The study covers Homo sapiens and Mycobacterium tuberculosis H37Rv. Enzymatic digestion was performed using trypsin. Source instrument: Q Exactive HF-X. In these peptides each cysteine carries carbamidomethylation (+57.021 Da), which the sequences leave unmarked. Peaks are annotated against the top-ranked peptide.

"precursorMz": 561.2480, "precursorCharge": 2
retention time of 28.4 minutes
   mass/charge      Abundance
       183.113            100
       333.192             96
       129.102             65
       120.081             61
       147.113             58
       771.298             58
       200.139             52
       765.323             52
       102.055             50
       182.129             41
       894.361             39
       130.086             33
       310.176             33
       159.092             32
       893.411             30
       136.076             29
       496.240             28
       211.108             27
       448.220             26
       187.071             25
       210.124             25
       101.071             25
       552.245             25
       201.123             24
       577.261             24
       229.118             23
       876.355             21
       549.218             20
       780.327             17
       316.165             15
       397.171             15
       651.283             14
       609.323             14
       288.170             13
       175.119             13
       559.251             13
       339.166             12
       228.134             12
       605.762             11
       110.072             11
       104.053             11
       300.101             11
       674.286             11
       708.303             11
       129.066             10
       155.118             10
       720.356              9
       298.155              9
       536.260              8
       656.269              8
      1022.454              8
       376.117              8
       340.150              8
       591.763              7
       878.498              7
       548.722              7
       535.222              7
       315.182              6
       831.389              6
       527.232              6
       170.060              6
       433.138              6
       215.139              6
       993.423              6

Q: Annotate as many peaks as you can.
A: 147.11 y1 +K, 333.19 y2 +W, 448.22 y3 +D, 577.26 y4 +E, 708.30 y5 +M, 765.32 y6 +G, 894.36 y7 +E, 993.42 y8 +V, 228.13 b2 +QV, 674.29 b6, 129.10 y1-H2O, 130.09 y1-NH3, 315.18 y2-H2O, 316.17 y2-NH3, 559.25 y4-H2O, 876.36 y7-H2O, 210.12 b2-H2O, 211.11 b2-NH3, 339.17 b3-H2O, 340.15 b3-NH3, 397.17 b4-NH3, 527.23 b5-H2O, 656.27 b6-H2O, 771.30 b7-H2O, 101.07 a1, 200.14 a2, 552.25 p-H2O^2+, 187.07 internal EG, 201.12 internal VE-CO, 229.12 internal VE, 376.12 internal MED, 433.14 internal GMED, 102.06 imm E, 104.05 imm M, 159.09 imm W

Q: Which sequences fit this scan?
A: {"QVEGMEDWK": "near certain"}

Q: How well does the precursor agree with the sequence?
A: Error -4.0 ppm vs. calculated m/z 561.2502.

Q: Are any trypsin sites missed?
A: There are none.

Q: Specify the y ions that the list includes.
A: y1, y2, y3, y4, y5, y6, y7 and y8.

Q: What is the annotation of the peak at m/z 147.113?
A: At m/z 147.113 the ion is y1, which denotes the last residue (K), charge 1+.